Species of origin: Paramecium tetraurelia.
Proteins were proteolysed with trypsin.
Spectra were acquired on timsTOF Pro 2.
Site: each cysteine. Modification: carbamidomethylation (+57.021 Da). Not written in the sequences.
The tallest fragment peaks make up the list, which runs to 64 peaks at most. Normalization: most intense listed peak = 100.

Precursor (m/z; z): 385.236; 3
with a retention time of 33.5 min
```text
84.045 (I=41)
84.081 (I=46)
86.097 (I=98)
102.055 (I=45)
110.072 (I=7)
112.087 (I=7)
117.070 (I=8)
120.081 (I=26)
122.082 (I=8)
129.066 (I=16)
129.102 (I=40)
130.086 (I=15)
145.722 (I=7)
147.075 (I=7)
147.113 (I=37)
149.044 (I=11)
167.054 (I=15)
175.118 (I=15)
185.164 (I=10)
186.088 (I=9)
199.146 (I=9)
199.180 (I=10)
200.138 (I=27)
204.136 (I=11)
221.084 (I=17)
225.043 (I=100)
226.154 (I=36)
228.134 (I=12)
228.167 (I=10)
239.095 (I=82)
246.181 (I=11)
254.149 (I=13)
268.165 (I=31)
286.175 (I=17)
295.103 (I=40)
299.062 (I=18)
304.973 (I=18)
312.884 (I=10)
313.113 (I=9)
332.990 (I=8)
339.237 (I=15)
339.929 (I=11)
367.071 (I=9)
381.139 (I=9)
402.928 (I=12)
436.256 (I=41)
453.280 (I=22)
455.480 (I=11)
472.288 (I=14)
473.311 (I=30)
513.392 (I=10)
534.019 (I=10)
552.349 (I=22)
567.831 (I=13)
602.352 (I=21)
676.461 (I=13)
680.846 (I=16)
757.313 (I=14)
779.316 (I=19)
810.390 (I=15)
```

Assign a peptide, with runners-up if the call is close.
KPINVENLVK
Assignment confidence: 99%

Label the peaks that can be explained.
84.05 (imm E-H2O), 84.08 (imm K-NH3), 86.10 (imm L/I), 102.06 (imm E), 129.10 (y1-H2O), 130.09 (y1-NH3), 147.11 (y1), 226.15 (b2), 246.18 (y2), 268.17 (b5-NH3(2+)), 339.24 (b3), 436.26 (b4-NH3), 453.28 (b4), 473.31 (y4), 552.35 (b5), 602.35 (y5)

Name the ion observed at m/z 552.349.
m/z 552.349 is identified as b5, representing the first 5 residues (KPINV), charge 1+.

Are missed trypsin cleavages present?
None present.

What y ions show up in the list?
y1, y2, y4 and y5.

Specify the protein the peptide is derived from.
Uncharacterized protein (GSPATT00016210001, A0DEB7), residues 228 to 237.